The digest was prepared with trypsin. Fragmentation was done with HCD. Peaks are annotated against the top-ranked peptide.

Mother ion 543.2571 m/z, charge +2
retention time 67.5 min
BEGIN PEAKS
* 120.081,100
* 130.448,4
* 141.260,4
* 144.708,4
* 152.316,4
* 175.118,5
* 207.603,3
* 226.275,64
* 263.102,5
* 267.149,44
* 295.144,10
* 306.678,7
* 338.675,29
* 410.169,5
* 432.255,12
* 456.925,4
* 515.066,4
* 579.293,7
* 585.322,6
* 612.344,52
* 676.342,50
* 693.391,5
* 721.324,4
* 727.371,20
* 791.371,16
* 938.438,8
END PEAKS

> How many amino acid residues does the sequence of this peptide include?
9 residues long.

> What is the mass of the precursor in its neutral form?
Using (m/z − 1.00728) × 2, the mass is 1084.500 Da.

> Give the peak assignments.
175.118 = y1 +R | 432.255 = y4 +GLS | 579.293 = y5 +M(+15.99) | 676.342 = y6 +P | 338.675 = y6++ | 791.371 = y7 +D | 938.438 = y8 +F | 295.144 = b2 +FF | 410.169 = b3 +D | 612.344 = y6-CH4SO | 306.678 = y6-CH4SO++ | 727.371 = y7-CH4SO | 267.149 = a2 | 263.102 = internal FD | 120.081 = Imm-F

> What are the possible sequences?
FFDPM(+15.99)GLSR (confidence 0.99)

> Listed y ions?
y1, y4, y5, y6, y7 and y8.

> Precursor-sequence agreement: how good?
The m/z should be 543.2579 in theory, so the error is -1.4 ppm.

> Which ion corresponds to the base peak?
That's Imm-F at m/z 120.081, in other words the immonium ion of phenylalanine.